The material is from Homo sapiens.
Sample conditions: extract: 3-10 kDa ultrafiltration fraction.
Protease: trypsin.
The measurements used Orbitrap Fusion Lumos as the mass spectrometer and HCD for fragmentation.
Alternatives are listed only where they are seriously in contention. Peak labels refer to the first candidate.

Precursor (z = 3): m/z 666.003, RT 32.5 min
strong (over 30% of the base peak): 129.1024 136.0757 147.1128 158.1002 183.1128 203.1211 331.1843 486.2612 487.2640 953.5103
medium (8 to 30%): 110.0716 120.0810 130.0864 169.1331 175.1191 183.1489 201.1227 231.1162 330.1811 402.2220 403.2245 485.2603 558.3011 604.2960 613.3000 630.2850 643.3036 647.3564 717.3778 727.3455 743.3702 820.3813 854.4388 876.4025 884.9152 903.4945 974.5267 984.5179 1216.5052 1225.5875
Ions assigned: no ion series assigned
Top hit: no confident match
Precursor neutral mass: 1994.987 Da